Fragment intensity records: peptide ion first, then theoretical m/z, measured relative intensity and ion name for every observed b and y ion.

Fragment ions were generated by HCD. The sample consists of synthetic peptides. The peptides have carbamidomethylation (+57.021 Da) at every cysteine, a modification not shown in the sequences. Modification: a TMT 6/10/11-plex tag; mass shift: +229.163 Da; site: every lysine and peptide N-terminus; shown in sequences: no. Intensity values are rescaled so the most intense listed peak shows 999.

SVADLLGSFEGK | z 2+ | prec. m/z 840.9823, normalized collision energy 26
(317.202 170) = b1
(376.276 90) = y1
(416.271 260) = b2
(433.297 470) = y2
(487.308 220) = b3
(562.340 150) = y3
(602.335 999) = b4
(709.408 140) = y4
(715.419 340) = b5
(796.440 150) = y5
(828.503 390) = b6
(853.462 450) = y6
(885.524 110) = b7
(966.546 210) = y7
(972.556 80) = b8
(1079.630 400) = y8
(1119.625 30) = b9
(1194.657 90) = y9
(1248.667 130) = b10
(1265.694 100) = y10
(1364.762 50) = y11

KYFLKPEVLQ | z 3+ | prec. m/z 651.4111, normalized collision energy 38
(147.076 370) = y1
(260.160 148) = y2
(294.218 407) = b1++
(375.749 370) = b2++
(449.284 703) = b3++
(505.826 296) = b4++
(585.324 148) = y5
(587.428 222) = b1
(684.455 999) = b5++
(750.491 74) = b2
(797.502 814) = b7++
(847.036 444) = b8++
(897.560 259) = b3
(903.578 111) = b9++
(942.582 111) = y6
(1010.644 148) = b4
(1055.666 111) = y7
(1202.735 37) = y8

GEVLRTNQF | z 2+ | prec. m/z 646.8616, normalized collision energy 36
(166.086 100) = y1
(287.192 100) = b1
(294.145 80) = y2
(392.748 320) = b5++
(408.188 30) = y3
(416.234 440) = b2
(443.271 80) = b6++
(500.293 280) = b7++
(515.303 999) = b3
(564.322 390) = b8++
(628.387 859) = b4
(665.337 120) = y5
(778.421 180) = y6
(784.488 30) = b5
(877.489 440) = y7
(885.536 80) = b6
(999.578 70) = b7
(1006.532 150) = y8

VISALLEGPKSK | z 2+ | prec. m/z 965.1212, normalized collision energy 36
(329.239 849) = b1
(376.276 440) = y1
(442.323 509) = b2
(463.308 150) = y2
(529.355 400) = b3
(552.345 70) = y6++
(600.392 589) = b4
(608.887 70) = y7++
(665.429 70) = y8++
(700.948 60) = y9++
(713.476 689) = b5
(733.971 70) = b10++
(744.464 80) = y10++
(777.487 60) = b11++
(801.006 180) = y11++
(826.560 380) = b6
(917.618 350) = y4
(955.603 470) = b7
(974.640 999) = y5
(1012.624 140) = b8
(1103.682 629) = y6
(1216.767 500) = y7
(1329.851 260) = y8
(1400.888 170) = y9
(1466.935 40) = b10
(1487.920 350) = y10
(1601.004 290) = y11

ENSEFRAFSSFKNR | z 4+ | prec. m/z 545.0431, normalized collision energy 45
(175.119 979) = y1
(289.162 160) = y2
(359.213 539) = b1
(397.248 90) = y4++
(440.764 110) = y5++
(473.256 639) = b2
(484.280 280) = y6++
(496.754 320) = b6++
(496.947 430) = y10+++
(557.814 340) = y7++
(560.288 739) = b3
(593.333 569) = y8++
(605.806 70) = b8++
(606.986 100) = y13+++
(630.337 50) = b12+++
(649.322 150) = b9++
(668.351 300) = b13+++
(689.330 999) = b4
(692.838 160) = b10++
(766.373 90) = b11++
(809.439 70) = y11++
(836.399 190) = b5
(967.552 80) = y6

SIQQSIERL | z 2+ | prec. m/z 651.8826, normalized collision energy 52
(132.102 50) = y1
(288.203 270) = y2
(317.202 999) = b1
(417.246 110) = y3
(430.286 809) = b2
(558.345 579) = b3
(617.362 20) = y5
(686.403 190) = b4
(773.435 90) = b5
(873.479 30) = y7
(986.563 10) = y8

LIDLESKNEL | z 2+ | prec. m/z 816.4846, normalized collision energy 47
(343.254 869) = b1
(456.338 220) = b2
(571.365 999) = b3
(684.449 130) = b4
(686.416 10) = b8++
(732.445 60) = y4
(813.492 160) = b5
(819.477 80) = y5
(900.524 50) = b6
(948.520 50) = y6
(1061.604 40) = y7
(1176.631 40) = y8
(1289.715 20) = y9

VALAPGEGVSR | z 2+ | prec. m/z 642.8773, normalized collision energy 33
(175.119 270) = y1
(329.239 649) = b1
(400.276 450) = b2
(418.241 460) = y4
(513.360 549) = b3
(547.283 10) = y5
(584.397 999) = b4
(701.358 679) = y7
(738.471 50) = b6
(772.395 370) = y8
(867.514 260) = b7
(885.479 330) = y9
(924.535 240) = b8
(956.516 949) = y10
(1023.604 110) = b9
(1110.636 130) = b10

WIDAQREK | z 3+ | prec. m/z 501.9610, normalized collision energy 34
(331.213 20) = y3++
(376.276 170) = y1
(416.250 80) = b1
(430.761 999) = y5++
(500.282 30) = b6++
(505.318 150) = y2
(529.334 100) = b2
(544.817 40) = y7++
(644.361 609) = b3
(715.398 60) = b4
(843.456 30) = b5

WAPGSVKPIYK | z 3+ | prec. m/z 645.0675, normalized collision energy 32
(376.276 111) = y1
(416.250 333) = b1
(487.287 444) = b2
(539.339 222) = y2
(553.871 222) = y5++
(592.863 777) = b7++
(723.958 999) = y9++
(749.476 666) = y4
(759.476 444) = y10++

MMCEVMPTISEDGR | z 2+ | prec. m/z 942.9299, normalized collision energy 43
(175.119 230) = y1
(232.140 999) = y2
(347.167 120) = y3
(361.211 410) = b1
(476.210 20) = y4
(492.251 170) = b2
(563.242 50) = y5
(652.282 170) = b3
(676.326 20) = y6
(781.324 599) = b4
(874.427 90) = y8
(880.393 280) = b5
(1005.467 50) = y9
(1011.433 110) = b6
(1104.535 30) = y10

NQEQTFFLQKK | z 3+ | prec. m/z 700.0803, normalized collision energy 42
(344.213 929) = b1
(367.270 60) = y2++
(376.276 999) = y1
(431.300 100) = y3++
(472.272 619) = b2
(487.842 120) = y4++
(561.376 100) = y5++
(601.314 789) = b3
(634.910 70) = y6++
(685.434 70) = y7++
(729.373 509) = b4
(733.534 250) = y2
(749.463 40) = y8++
(813.985 30) = y9++
(830.421 410) = b5
(861.592 140) = y3
(861.983 30) = b10++
(974.676 150) = y4
(977.489 260) = b6
(1121.745 110) = y5
(1124.557 220) = b7
(1237.641 70) = b8
(1268.813 50) = y6
(1365.700 40) = b9

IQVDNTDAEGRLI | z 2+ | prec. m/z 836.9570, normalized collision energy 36
(245.186 100) = y2
(343.254 633) = b1
(401.287 33) = y3
(458.309 566) = y4
(471.313 500) = b2
(570.381 233) = b3
(587.351 33) = y5
(658.388 999) = y6
(685.408 599) = b4
(714.868 400) = b11++
(771.410 100) = b12++
(773.415 67) = y7
(799.451 133) = b5
(874.463 33) = y8
(900.499 67) = b6
(988.506 466) = y9
(1015.526 533) = b7
(1086.563 133) = b8
(1103.533 166) = y10
(1202.601 133) = y11
(1215.605 133) = b9
(1330.660 166) = y12